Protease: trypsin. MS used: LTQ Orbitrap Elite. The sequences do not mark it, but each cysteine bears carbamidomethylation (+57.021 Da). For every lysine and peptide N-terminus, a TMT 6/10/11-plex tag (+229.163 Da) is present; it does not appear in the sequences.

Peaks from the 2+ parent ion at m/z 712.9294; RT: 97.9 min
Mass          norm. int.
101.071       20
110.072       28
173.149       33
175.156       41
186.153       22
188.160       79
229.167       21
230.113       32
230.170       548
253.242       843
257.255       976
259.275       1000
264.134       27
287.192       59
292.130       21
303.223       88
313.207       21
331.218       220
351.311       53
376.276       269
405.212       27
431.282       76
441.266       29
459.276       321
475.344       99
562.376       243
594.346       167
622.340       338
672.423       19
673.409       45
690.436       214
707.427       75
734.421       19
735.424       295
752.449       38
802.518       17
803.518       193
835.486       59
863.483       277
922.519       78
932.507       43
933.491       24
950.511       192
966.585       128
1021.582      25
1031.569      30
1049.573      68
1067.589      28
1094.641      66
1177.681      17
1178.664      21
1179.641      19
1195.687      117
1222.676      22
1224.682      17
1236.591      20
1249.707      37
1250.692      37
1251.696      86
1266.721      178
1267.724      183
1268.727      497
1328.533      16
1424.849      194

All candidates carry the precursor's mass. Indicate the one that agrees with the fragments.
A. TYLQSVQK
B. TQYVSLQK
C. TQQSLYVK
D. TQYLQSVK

Final answer: D, TQYLQSVK.

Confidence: 99%
Fragment assignments:
m/z 230.170: cleaved tag
m/z 622.340: b3
m/z 459.276: b2
m/z 735.424: b4
m/z 863.483: b5
m/z 376.276: y1
m/z 562.376: y3
m/z 331.218: b1
m/z 690.436: y4
m/z 1424.849: p
m/z 803.518: y5
m/z 950.511: b6
m/z 594.346: a3
m/z 966.585: y6
m/z 475.344: y2
m/z 303.223: a1
m/z 922.519: a6
m/z 431.282: a2
m/z 707.427: a4
m/z 1094.641: y7
m/z 835.486: a5
m/z 673.409: y4-NH3
m/z 932.507: b6-H2O
m/z 1031.569: b7-H2O
m/z 441.266: b2-H2O
m/z 405.212: QYL internal
m/z 933.491: b6-NH3
m/z 101.071: immonium Q
m/z 672.423: y4-H2O